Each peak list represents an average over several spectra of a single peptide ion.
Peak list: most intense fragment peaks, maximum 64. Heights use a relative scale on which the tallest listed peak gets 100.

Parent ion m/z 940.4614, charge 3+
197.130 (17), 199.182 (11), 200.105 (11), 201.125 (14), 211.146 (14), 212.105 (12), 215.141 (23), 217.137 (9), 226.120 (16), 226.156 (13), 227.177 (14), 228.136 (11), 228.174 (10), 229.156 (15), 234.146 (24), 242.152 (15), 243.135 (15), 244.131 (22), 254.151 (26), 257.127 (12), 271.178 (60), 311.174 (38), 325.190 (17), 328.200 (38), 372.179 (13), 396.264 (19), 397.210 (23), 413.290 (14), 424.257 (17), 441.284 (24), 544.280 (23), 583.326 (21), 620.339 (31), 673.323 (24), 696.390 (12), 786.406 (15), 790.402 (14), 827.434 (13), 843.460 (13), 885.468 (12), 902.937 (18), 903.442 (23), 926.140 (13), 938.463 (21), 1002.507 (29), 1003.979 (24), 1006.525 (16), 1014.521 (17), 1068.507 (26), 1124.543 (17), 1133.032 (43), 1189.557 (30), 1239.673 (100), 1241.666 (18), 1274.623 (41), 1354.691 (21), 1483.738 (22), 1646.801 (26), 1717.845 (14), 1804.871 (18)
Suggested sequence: VK(co2)GLIEEMASAYEDPKEVIEFYSK, confident
Backbone bonds with an ion: 19 of 23; Protein match: Trigger factor (tig, P0A850); Position in protein: 367-390; Taxon: Escherichia coli; Stretches of unproven order: V1-K2, G3-L4, P15-K16, S23-K24
Assigned peaks: 199.182 internal LI-CO | 215.141 internal IE-CO | 226.156 internal PK | 227.177 internal LI | 234.146 y_2 | 243.135 internal IE | 254.151 b_2-H2O | 311.174 b_3-H2O | 372.179 internal IEE | 397.210 y_3 | 424.257 b_4-H2O | 544.280 y_4 | 620.339 y_10(2+) | 673.323 y_5 | 696.390 internal PKEVIE | 786.406 y_6 | 885.468 y_7 | 902.937 y_15(2+) | 903.442 b_16(2+) | 938.463 y_16(2+) | 1003.979 y_17(2+) | 1014.521 y_8 | 1068.507 y_18(2+) | 1133.032 y_19(2+) | 1189.557 y_20(2+) | 1239.673 y_10 | 1274.623 y_22(2+) | 1354.691 y_11 | 1483.738 y_12 | 1646.801 y_13 | 1717.845 y_14 | 1804.871 y_15

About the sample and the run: The sample analysed here came from Escherichia coli. Precursors were fragmented using HCD.